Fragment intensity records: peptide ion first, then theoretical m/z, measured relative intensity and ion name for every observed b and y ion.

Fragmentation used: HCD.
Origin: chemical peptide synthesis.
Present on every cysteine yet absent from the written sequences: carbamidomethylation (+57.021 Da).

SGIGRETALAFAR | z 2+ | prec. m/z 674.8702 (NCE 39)
145.061: 7 b2
175.119: 100 y1
246.156: 14 y2
258.145: 9 b3
315.166: 6 b4
386.701: 5 b8²⁺
393.224: 13 y3
443.243: 4 b9²⁺
464.262: 20 y4
471.267: 17 b5
478.762: 4 b10²⁺
517.791: 5 y9²⁺
546.301: 8 y10²⁺
577.346: 17 y5
600.310: 6 b6
602.844: 4 y11²⁺
631.354: 4 y12²⁺
648.383: 24 y6
701.358: 5 b7
749.430: 37 y7
772.395: 32 b8
878.473: 43 y8
885.479: 29 b9
956.516: 50 b10
1103.584: 16 b11
1174.621: 9 b12

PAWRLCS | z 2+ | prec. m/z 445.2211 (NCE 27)
106.050: 3 y1
169.097: 25 b2
256.142: 2 b4²⁺
266.081: 6 y2
312.684: 2 b5²⁺
355.176: 1 b3
361.176: 1 y5²⁺
379.165: 1 y3
392.700: 14 b6²⁺
396.695: 1 y6²⁺
511.278: 6 b4
535.266: 10 y4
624.362: 5 b5
721.345: 90 y5
784.392: 2 b6
792.382: 100 y6

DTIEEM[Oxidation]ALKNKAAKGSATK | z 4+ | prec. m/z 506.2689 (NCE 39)
147.113: 100 y1
217.082: 100 b2
248.160: 45 y2
296.177: 12 y6²⁺
319.198: 11 y3
331.695: 11 y7²⁺
367.214: 19 y8²⁺
406.230: 14 y4
429.930: 6 y13³⁺
431.261: 5 y9²⁺
463.251: 92 y5
478.941: 13 y14³⁺
488.283: 26 y10²⁺
521.956: 13 y15³⁺
552.330: 43 y11²⁺
564.970: 21 y16³⁺
591.346: 47 y6
602.664: 10 y17³⁺
608.872: 28 y12²⁺
644.391: 54 y13²⁺
662.383: 74 y7
717.909: 24 y14²⁺
733.420: 75 y8
782.430: 22 y15²⁺
846.951: 21 y16²⁺
861.515: 16 y9
975.558: 33 y10
1103.653: 13 y11

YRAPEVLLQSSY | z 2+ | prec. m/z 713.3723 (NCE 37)
182.081: 44 y1
269.113: 26 y2
320.172: 8 b2
356.145: 3 y3
358.690: 5 b6²⁺
391.209: 8 b3
415.232: 6 b7²⁺
484.204: 2 y4
617.304: 41 b5
716.373: 64 b6
829.457: 100 b7
942.541: 44 b8
1070.599: 17 b9
1157.631: 3 b10
1244.663: 2 b11

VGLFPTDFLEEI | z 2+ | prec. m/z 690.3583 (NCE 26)
132.102: 100 y1
157.097: 4 b2
261.145: 45 y2
270.181: 89 b3
390.187: 24 y3
417.250: 49 b4
503.271: 13 y4
514.302: 5 b5
615.350: 12 b6
650.340: 11 y5
730.377: 34 b7
877.445: 49 b8
963.467: 97 y8
990.529: 59 b9
1110.535: 19 y9
1119.572: 94 b10
1248.615: 80 b11

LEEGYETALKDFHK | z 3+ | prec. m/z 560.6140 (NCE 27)
147.113: 4 y1
243.134: 40 b2
284.172: 2 y2
372.177: 3 b3
394.227: 1 y6²⁺
429.198: 1 b4
429.745: 1 y7²⁺
431.240: 8 y3
480.269: 4 y8²⁺
544.790: 5 y9²⁺
546.267: 4 y4
567.787: 1 b10²⁺
592.261: 1 b5
626.322: 5 y10²⁺
654.833: 28 y11²⁺
674.362: 5 y5
719.354: 100 y12²⁺
721.304: 1 b6
767.365: 1 b13²⁺
783.875: 40 y13²⁺
787.446: 5 y6
858.483: 5 y7
893.389: 1 b8
959.531: 6 y8
1088.573: 2 y9
1308.658: 1 y11

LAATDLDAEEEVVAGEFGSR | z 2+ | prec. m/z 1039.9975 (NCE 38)
175.119: 41 y1
185.128: 100 b2
256.166: 41 b3
262.151: 9 y2
319.172: 20 y3
357.213: 6 b4
466.241: 71 y4
472.240: 23 b5
595.283: 13 y5
652.305: 57 y6
700.351: 6 b7
723.342: 86 y7
822.410: 71 y8
921.479: 49 y9
1050.521: 46 y10
1179.564: 50 y11
1308.607: 46 y12
1379.644: 57 y13
1494.671: 49 y14
1607.755: 17 y15
1722.782: 12 y16

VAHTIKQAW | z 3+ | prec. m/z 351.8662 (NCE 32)
171.113: 14 b2
205.097: 100 y1
276.134: 26 y2
308.172: 44 b3
389.732: 3 b7²⁺
404.193: 5 y3
409.219: 25 b4
442.243: 13 y7²⁺
477.761: 6 y8²⁺
522.303: 10 b5
532.288: 31 y4
645.372: 9 y5
746.420: 12 y6